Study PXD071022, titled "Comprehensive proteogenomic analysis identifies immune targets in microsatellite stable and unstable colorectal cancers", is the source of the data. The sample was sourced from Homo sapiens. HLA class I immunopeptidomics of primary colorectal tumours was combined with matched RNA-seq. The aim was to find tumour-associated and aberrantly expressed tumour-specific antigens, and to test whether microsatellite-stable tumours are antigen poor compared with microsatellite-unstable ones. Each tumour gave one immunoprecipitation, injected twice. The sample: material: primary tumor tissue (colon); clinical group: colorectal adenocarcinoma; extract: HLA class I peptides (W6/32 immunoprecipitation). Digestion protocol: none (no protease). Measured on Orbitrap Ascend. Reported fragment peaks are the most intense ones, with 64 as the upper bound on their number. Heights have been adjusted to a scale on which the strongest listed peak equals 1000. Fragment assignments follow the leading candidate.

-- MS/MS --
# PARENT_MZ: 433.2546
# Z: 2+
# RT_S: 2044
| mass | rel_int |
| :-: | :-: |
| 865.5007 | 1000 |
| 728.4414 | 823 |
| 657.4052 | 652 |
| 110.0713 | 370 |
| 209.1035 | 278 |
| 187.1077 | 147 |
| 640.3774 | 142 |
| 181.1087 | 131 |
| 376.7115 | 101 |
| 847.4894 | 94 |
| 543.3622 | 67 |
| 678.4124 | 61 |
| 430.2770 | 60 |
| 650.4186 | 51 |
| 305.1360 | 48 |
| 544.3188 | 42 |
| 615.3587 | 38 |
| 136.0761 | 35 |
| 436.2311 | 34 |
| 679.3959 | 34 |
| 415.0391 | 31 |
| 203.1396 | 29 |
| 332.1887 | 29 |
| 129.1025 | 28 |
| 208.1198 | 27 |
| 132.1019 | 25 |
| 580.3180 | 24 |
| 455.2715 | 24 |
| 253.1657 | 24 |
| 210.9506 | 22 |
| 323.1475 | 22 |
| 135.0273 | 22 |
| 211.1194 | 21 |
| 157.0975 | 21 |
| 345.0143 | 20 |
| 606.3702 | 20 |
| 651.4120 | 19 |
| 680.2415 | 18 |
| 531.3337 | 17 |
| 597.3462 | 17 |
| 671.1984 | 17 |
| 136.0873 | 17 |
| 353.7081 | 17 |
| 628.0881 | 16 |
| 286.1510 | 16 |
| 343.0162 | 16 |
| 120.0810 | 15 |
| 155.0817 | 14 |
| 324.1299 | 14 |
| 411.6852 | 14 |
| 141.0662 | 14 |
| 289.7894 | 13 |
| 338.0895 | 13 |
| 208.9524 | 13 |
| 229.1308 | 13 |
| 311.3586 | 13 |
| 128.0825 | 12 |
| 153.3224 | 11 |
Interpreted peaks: immonium H = 110.0713; y1 = 132.1019; a2 = 181.1087; y2 = 203.1396; b2 = 209.1035; b3-H2O = 305.1360; b3 = 323.1475; b6++ = 332.1887; y4 = 430.2770; b4 = 436.2311; internal NLAR = 455.2715; y5 = 543.3622; y6-NH3 = 640.3774; y6 = 657.4052; y7 = 728.4414; prec = 865.5007
Candidate: HANLARAL - 99%
Modified residues: none | Molecular formula: C37H64N14O10 | Calculated mass: 864.4930 Da | Error: +1.9 ppm | Backbone bonds with an ion: 6 of 7 | Protein match: Nuclear mitotic apparatus protein 1 (NUMA1, Q14980) | Position in protein: 878-885 | Protein's organism: Homo sapiens | Neutral mass: 864.495 Da | Residues whose order the peaks leave open: A5-R6